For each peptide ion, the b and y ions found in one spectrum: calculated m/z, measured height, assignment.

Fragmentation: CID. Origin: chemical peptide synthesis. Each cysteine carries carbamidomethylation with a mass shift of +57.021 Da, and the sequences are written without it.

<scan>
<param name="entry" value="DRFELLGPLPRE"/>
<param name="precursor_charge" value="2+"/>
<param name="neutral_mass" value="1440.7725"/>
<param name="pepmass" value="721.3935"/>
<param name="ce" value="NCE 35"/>
<mz>272.135 401.214 419.204 512.295 548.246 569.816 611.351 647.867 661.330 663.880 668.373 774.414 781.457 831.436 894.541 1023.583 1041.573 1170.652</mz>
<rel>0.02 0.04 0.01 0.01 0.10 0.03 0.07 0.16 0.28 1.00 0.17 0.06 0.09 0.04 0.17 0.06 0.15 0.10</rel>
<label>"b2+" "y3+" "b3+" "y9++" "b4+" "b10++" "y5+" "b11++" "b5+" "y11++" "y6+" "b6+" "y7+" "b7+" "y8+" "y9+" "b9+" "y10+"</label>
</scan>

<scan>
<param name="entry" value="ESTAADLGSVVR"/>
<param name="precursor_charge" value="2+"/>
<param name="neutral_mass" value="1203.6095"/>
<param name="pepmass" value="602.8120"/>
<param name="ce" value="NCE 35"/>
<mz>175.119 217.082 274.187 318.130 373.256 389.167 408.732 444.251 460.204 494.775 517.309 538.291 575.231 630.393 688.315 745.336 816.457 832.368 887.495 931.437 988.542 1030.505</mz>
<rel>0.07 0.02 0.14 0.03 0.12 0.06 0.02 0.02 0.29 0.09 1.00 0.06 0.19 0.43 0.10 0.89 0.57 0.02 0.30 0.02 0.07 0.05</rel>
<label>"y1+" "b2+" "y2+" "b3+" "y3+" "b4+" "y8++" "y9++" "b5+" "y10++" "y5+" "y11++" "b6+" "y6+" "b7+" "b8+" "y8+" "b9+" "y9+" "b10+" "y10+" "b11+"</label>
</scan>

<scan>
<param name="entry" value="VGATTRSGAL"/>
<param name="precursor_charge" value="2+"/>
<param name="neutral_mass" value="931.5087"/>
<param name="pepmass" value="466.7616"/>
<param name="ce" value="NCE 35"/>
<mz>132.102 157.097 203.139 228.134 260.160 293.669 302.674 329.182 337.185 347.193 353.198 365.696 388.717 401.214 417.227 430.230 503.294 586.331 604.341 673.363 705.389 730.384 776.426 801.421 833.448</mz>
<rel>0.02 0.36 0.11 0.27 0.03 0.02 0.03 0.26 0.02 0.22 0.07 0.24 0.70 0.79 0.26 0.18 0.26 0.56 0.85 0.16 1.00 0.19 0.69 0.53 0.58</rel>
<label>"y1+" "b2+" "y2+" "b3+" "y3+" "b6++" "y6++" "b4+" "b7++" "y4+" "y7++" "b8++" "y8++" "b9++" "y9++" "b5+" "y5+" "b6+" "y6+" "b7+" "y7+" "b8+" "y8+" "b9+" "y9+"</label>
</scan>

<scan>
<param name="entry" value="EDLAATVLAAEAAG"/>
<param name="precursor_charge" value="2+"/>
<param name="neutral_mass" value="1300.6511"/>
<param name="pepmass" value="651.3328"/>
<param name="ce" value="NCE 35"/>
<mz>347.156 418.193 429.198 489.230 500.235 601.283 602.314 700.351 701.383 802.430 813.435 873.468 884.472 944.505 955.509 1057.589 1084.552 1155.589</mz>
<rel>0.08 0.22 0.08 0.34 0.30 0.64 1.00 0.42 0.44 0.26 0.48 0.08 0.30 0.04 0.24 0.06 0.18 0.06</rel>
<label>"y4+" "y5+" "b4+" "y6+" "b5+" "b6+" "y7+" "b7+" "y8+" "y9+" "b8+" "y10+" "b9+" "y11+" "b10+" "y12+" "b11+" "b12+"</label>
</scan>

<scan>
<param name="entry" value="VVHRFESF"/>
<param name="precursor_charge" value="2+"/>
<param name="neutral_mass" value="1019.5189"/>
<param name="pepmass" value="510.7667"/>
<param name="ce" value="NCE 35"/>
<mz>166.086 199.144 253.118 320.190 336.203 384.711 411.698 428.227 461.233 492.304 639.373 685.330 768.415 822.389 855.447</mz>
<rel>0.03 0.04 0.08 0.01 0.06 0.10 1.00 0.24 0.10 0.09 0.03 0.10 0.12 0.27 0.02</rel>
<label>"y1+" "b2+" "y2+" "b5++" "b3+" "b6++" "y6++" "b7++" "y7++" "b4+" "b5+" "y5+" "b6+" "y6+" "b7+"</label>
</scan>

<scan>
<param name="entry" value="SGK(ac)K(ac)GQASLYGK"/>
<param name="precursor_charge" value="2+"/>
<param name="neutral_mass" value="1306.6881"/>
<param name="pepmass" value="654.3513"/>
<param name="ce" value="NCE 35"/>
<mz>204.134 315.166 367.198 412.219 480.282 485.272 497.272 542.293 552.788 567.314 581.299 582.325 610.835 638.351 670.352 741.389 766.409 823.431 828.421 941.505 993.536 1104.568 1161.590</mz>
<rel>0.17 0.32 0.60 0.01 0.13 0.37 0.02 0.07 0.02 0.27 0.02 0.40 0.07 0.32 0.09 0.12 0.10 1.00 0.06 0.38 0.53 0.43 0.10</rel>
<label>"y2+" "b3+" "y3+" "y8++" "y4+" "b4+" "y9++" "b5+" "b10++" "y5+" "b11++" "y10++" "y11++" "y6+" "b6+" "b7+" "y7+" "y8+" "b8+" "b9+" "y9+" "b10+" "b11+"</label>
</scan>

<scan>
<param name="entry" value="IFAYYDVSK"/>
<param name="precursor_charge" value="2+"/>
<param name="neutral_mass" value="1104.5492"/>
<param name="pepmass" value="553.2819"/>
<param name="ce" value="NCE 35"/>
<mz>234.145 261.160 332.197 333.213 448.240 495.260 496.740 611.304 658.324 773.350 774.367 845.404 992.472</mz>
<rel>0.03 0.26 0.08 0.02 0.02 0.03 0.03 0.12 0.01 0.03 0.23 1.00 0.08</rel>
<label>"y2+" "b2+" "b3+" "y3+" "y4+" "b4+" "y8++" "y5+" "b5+" "b6+" "y6+" "y7+" "y8+"</label>
</scan>

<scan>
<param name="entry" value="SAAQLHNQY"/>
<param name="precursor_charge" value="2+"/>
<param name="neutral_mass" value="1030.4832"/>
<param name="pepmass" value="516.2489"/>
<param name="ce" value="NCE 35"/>
<mz>159.076 182.081 230.114 310.140 358.172 361.683 401.696 424.183 425.712 437.214 471.256 472.733 561.242 608.315 674.326 722.358 802.384 850.417 873.421</mz>
<rel>0.12 0.25 0.15 0.04 0.14 0.08 0.07 0.12 1.00 0.76 0.17 0.10 0.31 0.17 0.38 0.12 0.22 0.51 0.34</rel>
<label>"b2+" "y1+" "b3+" "y2+" "b4+" "b7++" "y6++" "y3+" "b8++" "y7++" "b5+" "y8++" "y4+" "b6+" "y5+" "b7+" "y6+" "b8+" "y7+"</label>
</scan>

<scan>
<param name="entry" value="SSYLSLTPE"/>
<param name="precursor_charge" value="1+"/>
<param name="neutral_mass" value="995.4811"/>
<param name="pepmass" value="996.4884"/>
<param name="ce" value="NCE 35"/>
<mz>346.161 451.219 538.251 546.277 651.335 659.361 752.383 822.424 849.435</mz>
<rel>0.01 0.01 0.01 0.05 0.12 0.01 1.00 0.01 0.03</rel>
<label>"y3+" "b4+" "b5+" "y5+" "b6+" "y6+" "b7+" "y7+" "b8+"</label>
</scan>